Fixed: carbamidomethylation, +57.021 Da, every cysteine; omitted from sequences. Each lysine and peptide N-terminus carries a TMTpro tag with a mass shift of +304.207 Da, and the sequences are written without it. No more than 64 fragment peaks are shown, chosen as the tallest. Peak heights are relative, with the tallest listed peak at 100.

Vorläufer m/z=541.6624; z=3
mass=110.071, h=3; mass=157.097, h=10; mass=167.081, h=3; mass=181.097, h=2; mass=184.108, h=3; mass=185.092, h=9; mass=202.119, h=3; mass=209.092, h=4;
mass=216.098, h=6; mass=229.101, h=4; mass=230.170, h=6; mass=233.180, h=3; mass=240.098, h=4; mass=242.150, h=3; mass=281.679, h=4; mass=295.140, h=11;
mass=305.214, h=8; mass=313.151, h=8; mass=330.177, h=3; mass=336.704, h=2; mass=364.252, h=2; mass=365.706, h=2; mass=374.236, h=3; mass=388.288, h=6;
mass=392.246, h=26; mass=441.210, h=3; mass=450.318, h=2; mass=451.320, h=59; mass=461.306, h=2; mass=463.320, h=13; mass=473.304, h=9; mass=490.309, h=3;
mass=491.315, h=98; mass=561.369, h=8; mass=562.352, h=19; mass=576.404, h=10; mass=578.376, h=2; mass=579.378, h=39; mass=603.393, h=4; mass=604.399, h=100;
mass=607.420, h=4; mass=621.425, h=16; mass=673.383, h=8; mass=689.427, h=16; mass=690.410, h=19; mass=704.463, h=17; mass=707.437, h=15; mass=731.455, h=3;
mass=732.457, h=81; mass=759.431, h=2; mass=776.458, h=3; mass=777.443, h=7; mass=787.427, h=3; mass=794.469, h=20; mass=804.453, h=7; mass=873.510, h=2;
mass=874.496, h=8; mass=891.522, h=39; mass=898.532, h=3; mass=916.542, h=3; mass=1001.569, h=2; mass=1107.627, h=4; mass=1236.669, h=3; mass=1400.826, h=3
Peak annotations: y1+ at 451.320, y2+ at 579.378, y3+ at 707.437, y4+ at 794.469, y5+ at 891.522, b1+ at 392.246, b2+ at 491.315, b3+ at 604.399, b4+ at 732.457, b6+ at 916.542, y2-H2O+ at 561.369, y2-NH3+ at 562.352, y2-NH3++ at 281.679, y3-H2O+ at 689.427, y3-NH3+ at 690.410, y4-H2O+ at 776.458, y4-NH3+ at 777.443, y5-H2O+ at 873.510, y5-NH3+ at 874.496, y6-H2O+ at 1001.569, b2-H2O+ at 473.304, b6-H2O+ at 898.532, a1+ at 364.252, a2+ at 463.320, a3+ at 576.404, a4+ at 704.463, int PS-CO at 157.097, int PS-H2O at 167.081, int PS at 185.092, int SQ at 216.098, int LQ at 242.150, int QPS-H2O at 295.140, int QPS at 313.151, int QPSQ at 441.210, intact tag at 305.214
Match: SVLQPSQQK
Match probability: 99%
Modifications: only the fixed ones
Bond coverage: 8 of 8
From protein: Nck-associated protein 1 (Nckap1, P55161)
Location: 4-12
Protein's organism: Rattus norvegicus
Observed mass: 1621.965 Da
Residues whose order the peaks leave open: none

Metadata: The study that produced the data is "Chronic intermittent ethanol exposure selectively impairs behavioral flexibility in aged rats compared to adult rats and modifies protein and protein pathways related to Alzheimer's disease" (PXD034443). The sample was obtained from Rattus norvegicus. Sample details: material: hippocampus; time: young adult (8 weeks old at start); tmt mix: ethanol gavage and water gavage rats; fraction: 10. Enzyme used for proteolysis: trypsin. MS/MS acquired on Q Exactive HF.